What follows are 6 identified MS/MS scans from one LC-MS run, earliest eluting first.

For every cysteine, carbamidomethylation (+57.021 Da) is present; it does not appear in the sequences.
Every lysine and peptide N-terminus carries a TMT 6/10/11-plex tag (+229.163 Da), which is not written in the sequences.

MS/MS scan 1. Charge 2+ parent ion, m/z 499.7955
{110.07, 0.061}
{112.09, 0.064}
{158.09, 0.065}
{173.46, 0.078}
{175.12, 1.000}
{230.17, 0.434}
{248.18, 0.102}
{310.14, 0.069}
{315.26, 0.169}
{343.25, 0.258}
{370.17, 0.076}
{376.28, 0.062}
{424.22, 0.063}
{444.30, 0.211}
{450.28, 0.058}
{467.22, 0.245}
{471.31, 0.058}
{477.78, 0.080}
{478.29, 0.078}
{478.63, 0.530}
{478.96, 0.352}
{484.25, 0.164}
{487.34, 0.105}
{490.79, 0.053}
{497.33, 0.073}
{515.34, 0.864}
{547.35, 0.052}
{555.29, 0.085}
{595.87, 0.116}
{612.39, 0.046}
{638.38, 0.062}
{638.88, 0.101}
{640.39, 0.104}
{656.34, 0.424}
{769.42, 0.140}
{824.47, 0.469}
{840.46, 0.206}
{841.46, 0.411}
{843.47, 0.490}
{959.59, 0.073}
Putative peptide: ITAPPDR (confidence 0.99)
Modified residues: only the fixed ones; Monoisotopic mass: 997.5759 Da; Explained intensity: 60%; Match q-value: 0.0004
Peak labels: 175.12 -> y1, 515.34 -> b3, 824.47 -> b6, 230.17 -> intact tag, 656.34 -> y6, 343.25 -> b1, 467.22 -> y4-NH3, 444.30 -> b2, 315.26 -> a1, 484.25 -> y4, 487.34 -> a3, 555.29 -> y5, 370.17 -> y3-NH3, 497.33 -> b3-H2O, 310.14 -> internal PPD, 158.09 -> y1-NH3, 112.09 -> immonium R-NH3, 490.79 -> precursor-H2O++, 612.39 -> b4

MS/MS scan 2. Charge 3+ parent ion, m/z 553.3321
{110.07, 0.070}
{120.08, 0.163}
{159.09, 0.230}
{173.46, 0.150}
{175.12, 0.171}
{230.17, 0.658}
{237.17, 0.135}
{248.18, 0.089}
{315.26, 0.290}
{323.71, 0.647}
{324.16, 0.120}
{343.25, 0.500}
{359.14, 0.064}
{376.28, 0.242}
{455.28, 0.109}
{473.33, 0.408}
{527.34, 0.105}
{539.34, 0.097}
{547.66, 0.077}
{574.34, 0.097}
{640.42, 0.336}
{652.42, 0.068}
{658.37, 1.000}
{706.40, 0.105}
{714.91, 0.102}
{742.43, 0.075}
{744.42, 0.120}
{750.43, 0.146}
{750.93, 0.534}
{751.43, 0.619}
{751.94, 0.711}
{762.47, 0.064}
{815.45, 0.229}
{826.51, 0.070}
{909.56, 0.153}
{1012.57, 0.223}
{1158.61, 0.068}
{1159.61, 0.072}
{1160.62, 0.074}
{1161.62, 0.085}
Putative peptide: LPSLWADNKR (confidence 0.99)
Modified residues: only the fixed ones; Monoisotopic mass: 1656.9717 Da; Explained intensity: 50%; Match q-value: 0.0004
Peak labels: 658.37 -> y9++, 230.17 -> intact tag, 323.71 -> y3++, 343.25 -> b1, 640.42 -> b4, 315.26 -> a1, 159.09 -> immonium W, 815.45 -> y5-NH3, 1012.57 -> b7, 175.12 -> y1, 744.42 -> y4-NH3, 527.34 -> b3, 547.66 -> precursor-NH3+++, 826.51 -> b5

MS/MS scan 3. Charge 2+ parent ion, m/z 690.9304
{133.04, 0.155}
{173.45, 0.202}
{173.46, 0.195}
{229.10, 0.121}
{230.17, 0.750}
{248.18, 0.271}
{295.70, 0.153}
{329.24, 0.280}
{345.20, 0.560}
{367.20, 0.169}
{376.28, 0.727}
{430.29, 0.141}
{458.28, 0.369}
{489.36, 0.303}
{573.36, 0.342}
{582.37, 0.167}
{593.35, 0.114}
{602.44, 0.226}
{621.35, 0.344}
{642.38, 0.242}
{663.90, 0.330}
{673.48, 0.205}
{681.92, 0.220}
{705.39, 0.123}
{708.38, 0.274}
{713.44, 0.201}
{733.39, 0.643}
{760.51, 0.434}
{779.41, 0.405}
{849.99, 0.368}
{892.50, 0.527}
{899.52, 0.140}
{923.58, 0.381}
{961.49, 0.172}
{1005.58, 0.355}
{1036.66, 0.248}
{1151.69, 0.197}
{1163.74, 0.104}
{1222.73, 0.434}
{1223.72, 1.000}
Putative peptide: DLYSALIK (confidence 0.99)
Modified residues: only the fixed ones; Monoisotopic mass: 1379.8430 Da; Explained intensity: 52%; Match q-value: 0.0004
Peak labels: 230.17 -> intact tag, 376.28 -> y1, 345.20 -> b1, 892.50 -> b6, 760.51 -> y5, 779.41 -> b5, 923.58 -> y6, 458.28 -> b2, 1005.58 -> b7, 621.35 -> b3, 489.36 -> y2, 708.38 -> b4, 1036.66 -> y7, 602.44 -> y3, 681.92 -> precursor-H2O++, 673.48 -> y4, 430.29 -> a2, 593.35 -> a3
Probable co-eluting peptide: VPFCPMVGSEVYSTEIKK, charge 4, m/z 690.38; its peaks: 573.36 -> b3, 733.39 -> b4, 961.49 -> b6, 1163.74 -> y6

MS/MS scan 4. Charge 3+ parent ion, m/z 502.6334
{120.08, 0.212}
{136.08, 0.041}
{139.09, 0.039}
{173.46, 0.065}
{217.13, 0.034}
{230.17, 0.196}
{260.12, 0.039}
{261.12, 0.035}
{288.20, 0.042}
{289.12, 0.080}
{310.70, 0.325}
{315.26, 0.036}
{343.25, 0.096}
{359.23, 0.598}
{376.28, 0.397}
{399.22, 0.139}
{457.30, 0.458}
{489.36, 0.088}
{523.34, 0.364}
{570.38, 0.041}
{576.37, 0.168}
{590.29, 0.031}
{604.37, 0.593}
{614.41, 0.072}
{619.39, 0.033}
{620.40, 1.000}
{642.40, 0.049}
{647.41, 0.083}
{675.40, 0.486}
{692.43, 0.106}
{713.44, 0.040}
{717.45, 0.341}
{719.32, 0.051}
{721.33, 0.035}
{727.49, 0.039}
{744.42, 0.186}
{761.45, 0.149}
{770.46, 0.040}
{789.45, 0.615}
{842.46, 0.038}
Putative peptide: LNFANPPFK (confidence 0.99)
Modified residues: only the fixed ones; Monoisotopic mass: 1504.8808 Da; Explained intensity: 82%; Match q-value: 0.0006
Peak labels: 620.40 -> y3, 789.45 -> b5, 359.23 -> y4++, 604.37 -> b3, 675.40 -> b4, 457.30 -> b2, 376.28 -> y1, 523.34 -> y2, 717.45 -> y4, 310.70 -> y3++, 120.08 -> immonium F, 230.17 -> intact tag, 576.37 -> a3, 761.45 -> a5, 343.25 -> b1, 647.41 -> a4, 315.26 -> a1

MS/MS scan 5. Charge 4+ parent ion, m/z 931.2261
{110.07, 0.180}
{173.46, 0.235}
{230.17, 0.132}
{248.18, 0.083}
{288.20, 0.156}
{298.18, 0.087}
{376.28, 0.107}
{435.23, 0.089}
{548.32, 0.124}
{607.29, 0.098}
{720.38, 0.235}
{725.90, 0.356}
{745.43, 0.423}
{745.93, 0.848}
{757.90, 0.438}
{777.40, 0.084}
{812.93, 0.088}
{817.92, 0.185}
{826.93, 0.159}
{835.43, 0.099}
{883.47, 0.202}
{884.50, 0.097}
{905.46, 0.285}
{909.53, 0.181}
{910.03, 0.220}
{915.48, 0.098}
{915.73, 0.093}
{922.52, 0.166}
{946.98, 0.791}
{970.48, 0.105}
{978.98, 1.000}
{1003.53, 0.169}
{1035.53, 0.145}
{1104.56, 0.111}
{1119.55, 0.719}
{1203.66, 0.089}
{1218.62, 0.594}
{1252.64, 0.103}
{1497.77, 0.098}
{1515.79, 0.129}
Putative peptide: DDFLGQVDVPLSHLPTEDPTM(ox)ERPYTFK (confidence 0.90)
Modified residues: oxidation on M21; Monoisotopic mass: 3720.8751 Da; Explained intensity: 72%; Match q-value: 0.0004
Peak labels: 978.98 -> y14++, 946.98 -> y14-CH4SO++, 1119.55 -> b8, 1218.62 -> b9, 757.90 -> y10++, 725.90 -> y10-CH4SO++, 905.46 -> b6, 720.38 -> b4, 883.47 -> b14++, 817.92 -> b13-H2O++, 110.07 -> immonium H, 1003.53 -> y15-CH4SO++, 826.93 -> b13++, 1035.53 -> y15++, 230.17 -> intact tag, 1515.79 -> b12, 548.32 -> internal PLSHL, 1104.56 -> b18++, 376.28 -> y1, 970.48 -> y14-NH3++, 1252.64 -> y19++, 835.43 -> y19+++, 607.29 -> b3, 1497.77 -> b12-H2O, 884.50 -> y5, 435.23 -> internal PLSH, 298.18 -> internal PLS, 777.40 -> b5

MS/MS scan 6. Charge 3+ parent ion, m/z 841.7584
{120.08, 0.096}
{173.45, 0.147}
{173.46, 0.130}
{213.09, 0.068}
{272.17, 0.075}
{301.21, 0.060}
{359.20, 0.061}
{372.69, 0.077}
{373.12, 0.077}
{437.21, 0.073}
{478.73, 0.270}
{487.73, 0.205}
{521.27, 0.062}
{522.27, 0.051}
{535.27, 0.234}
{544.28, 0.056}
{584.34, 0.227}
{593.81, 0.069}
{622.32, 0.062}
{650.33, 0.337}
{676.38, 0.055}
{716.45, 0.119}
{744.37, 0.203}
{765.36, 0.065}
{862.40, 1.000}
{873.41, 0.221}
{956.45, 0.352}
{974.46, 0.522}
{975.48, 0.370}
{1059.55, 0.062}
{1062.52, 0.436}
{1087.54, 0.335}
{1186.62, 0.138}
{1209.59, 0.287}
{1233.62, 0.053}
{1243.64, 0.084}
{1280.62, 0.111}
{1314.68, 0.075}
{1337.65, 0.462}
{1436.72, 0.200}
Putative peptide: APWCETIVGAFSLPDQYSPR (confidence 0.99)
Modified residues: only the fixed ones; Monoisotopic mass: 2522.2467 Da; Explained intensity: 73%; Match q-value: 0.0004
Peak labels: 862.40 -> y7, 974.46 -> b6, 1337.65 -> y12, 1062.52 -> y9, 956.45 -> b6-H2O, 650.33 -> y5, 1087.54 -> b7, 1209.59 -> y10, 584.34 -> b3, 873.41 -> b5, 744.37 -> b4, 1436.72 -> y13, 1186.62 -> b8, 1280.62 -> y11, 120.08 -> immonium F, 1243.64 -> b9, 1314.68 -> b10, 272.17 -> y2, 213.09 -> internal PD, 765.36 -> y6, 1059.55 -> a7, 359.20 -> y3, 301.21 -> b1, 522.27 -> y4

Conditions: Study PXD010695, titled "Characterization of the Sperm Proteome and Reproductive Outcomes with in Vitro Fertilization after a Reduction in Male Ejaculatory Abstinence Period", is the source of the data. Taxonomy: Homo sapiens. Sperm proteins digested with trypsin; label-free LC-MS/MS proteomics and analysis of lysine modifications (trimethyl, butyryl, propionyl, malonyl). The sample: material: sperm from semen; clinical group: normal. Proteolytic enzyme: trypsin. The measurements used Orbitrap Fusion as the mass spectrometer and HCD for fragmentation.